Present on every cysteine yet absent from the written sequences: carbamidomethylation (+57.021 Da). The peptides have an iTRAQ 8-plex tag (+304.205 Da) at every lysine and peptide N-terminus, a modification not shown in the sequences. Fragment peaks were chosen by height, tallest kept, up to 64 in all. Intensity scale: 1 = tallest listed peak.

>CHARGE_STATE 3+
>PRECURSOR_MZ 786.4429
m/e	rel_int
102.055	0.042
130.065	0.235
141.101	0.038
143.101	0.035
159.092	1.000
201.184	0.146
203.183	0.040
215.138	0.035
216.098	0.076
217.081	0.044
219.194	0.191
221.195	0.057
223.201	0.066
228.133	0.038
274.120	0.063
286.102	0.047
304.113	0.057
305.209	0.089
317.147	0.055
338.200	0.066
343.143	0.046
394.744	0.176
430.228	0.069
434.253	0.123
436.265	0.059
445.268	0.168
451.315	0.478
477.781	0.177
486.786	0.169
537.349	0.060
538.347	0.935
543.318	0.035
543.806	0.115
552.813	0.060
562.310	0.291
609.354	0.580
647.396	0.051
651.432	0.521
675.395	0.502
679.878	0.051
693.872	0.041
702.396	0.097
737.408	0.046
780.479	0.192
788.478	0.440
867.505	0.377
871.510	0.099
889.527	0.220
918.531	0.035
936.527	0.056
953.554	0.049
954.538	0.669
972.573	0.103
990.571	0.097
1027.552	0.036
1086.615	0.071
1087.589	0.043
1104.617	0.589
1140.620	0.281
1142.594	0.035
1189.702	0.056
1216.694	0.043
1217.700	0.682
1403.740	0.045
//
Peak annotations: 159.092: imm. W | 538.347: y2 | 1217.700: b8 | 954.538: y6 | 1104.617: b7 | 651.432: y3 | 675.395: b3 | 451.315: y1 | 788.478: b4 | 867.505: y5 | 562.310: b2 | 1140.620: y7 | 889.527: b5 | 780.479: y4 | 434.253: b1 | 871.510: b5-H2O | 990.571: b6 | 305.209: intact tag | 216.098: internal TN | 1086.615: b7-H2O | 430.228: internal LTTN | 274.120: internal WS | 304.113: internal SSE | 1189.702: a8 | 936.527: y6-H2O | 317.147: internal TTN | 647.396: a3 | 286.102: internal SSE-H2O | 217.081: internal SE | 1087.589: b7-NH3 | 102.055: imm. E | 228.133: internal NL | 215.138: internal LT
Candidate sequences:
1. EQILTTNLWSSELSK, firm, 99%
Modified residues: only the fixed ones
Formula: C91[13C]14H173N25[15N]2O33
Error: -1.3 ppm
Share of listed intensity explained: 73%
Backbone bonds with an ion: 14 of 14
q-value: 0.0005
Protein's organism: Phaeodactylum tricornutum
Precursor neutral mass: 2356.307 Da
Stretches of unproven order: none

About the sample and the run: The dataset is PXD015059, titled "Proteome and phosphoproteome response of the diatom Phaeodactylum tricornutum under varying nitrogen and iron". Sample origin: Phaeodactylum tricornutum. Experimental condition: material: cells. Digest: trypsin. Note that the instrument was LTQ Orbitrap Velos.